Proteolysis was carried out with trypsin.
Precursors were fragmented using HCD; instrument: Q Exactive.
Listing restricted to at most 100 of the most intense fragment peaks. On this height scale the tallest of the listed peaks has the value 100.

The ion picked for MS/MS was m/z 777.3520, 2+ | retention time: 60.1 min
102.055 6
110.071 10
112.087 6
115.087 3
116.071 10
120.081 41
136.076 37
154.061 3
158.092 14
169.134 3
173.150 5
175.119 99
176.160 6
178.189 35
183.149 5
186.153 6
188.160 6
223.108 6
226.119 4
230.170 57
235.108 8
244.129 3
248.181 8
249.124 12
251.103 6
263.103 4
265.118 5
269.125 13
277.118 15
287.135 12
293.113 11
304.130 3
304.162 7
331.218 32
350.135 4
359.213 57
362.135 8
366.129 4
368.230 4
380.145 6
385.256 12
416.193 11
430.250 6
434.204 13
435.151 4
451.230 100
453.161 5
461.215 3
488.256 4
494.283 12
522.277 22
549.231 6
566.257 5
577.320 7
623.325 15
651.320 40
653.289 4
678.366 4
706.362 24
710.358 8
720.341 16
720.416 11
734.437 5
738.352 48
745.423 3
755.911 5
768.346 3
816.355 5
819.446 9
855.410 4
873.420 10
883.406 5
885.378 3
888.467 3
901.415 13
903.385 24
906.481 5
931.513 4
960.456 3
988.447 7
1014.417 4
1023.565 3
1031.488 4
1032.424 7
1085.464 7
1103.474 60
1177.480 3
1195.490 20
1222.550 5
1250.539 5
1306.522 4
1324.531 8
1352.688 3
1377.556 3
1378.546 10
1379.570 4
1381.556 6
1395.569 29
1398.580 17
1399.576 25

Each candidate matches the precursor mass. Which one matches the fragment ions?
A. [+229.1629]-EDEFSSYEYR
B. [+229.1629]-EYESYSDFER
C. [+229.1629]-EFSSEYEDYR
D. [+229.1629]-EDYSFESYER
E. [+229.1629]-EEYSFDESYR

Choose B, [+229.1629]-EYESYSDFER. Tally of matched b and y ions: 4 for A, 17 for B, 4 for C, 6 for D and 9 for E.

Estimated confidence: secure, 99%
Fragment ions:
Imm-E: 102.055
Imm-R-NH3: 112.087
Imm-F: 120.081
Imm-Y: 136.076
y1-NH3: 158.092
y1: 175.119
internal-SY-CO: 223.108
intact tag: 230.170
internal-DF-CO: 235.108
internal-FE-CO: 249.124
internal-SY: 251.103
internal-DF: 263.103
internal-YE-CO: 265.118
internal-FE: 277.118
y2-NH3: 287.135
internal-YE: 293.113
y2: 304.162
a1: 331.218
internal-SDF: 350.135
b1: 359.213
internal-YES-H2O: 362.135
internal-YSD: 366.129
internal-YES: 380.145
y3-NH3: 434.204
y3: 451.230
internal-SYSD: 453.161
a2: 494.283
b2: 522.277
y4-NH3: 549.231
y4: 566.257
a3: 623.325
b3: 651.320
y5: 653.289
a4: 710.358
b4-H2O: 720.341
b4: 738.352
precursor-H2O++: 768.346
y6: 816.355
a5: 873.420
b5-H2O: 883.406
y7-H2O: 885.378
b5: 901.415
y7: 903.385
a6: 960.456
b6: 988.447
y8-H2O: 1014.417
y8: 1032.424
b7-H2O: 1085.464
b7: 1103.474
y9-H2O: 1177.480
y9: 1195.490
a8: 1222.550
b8: 1250.539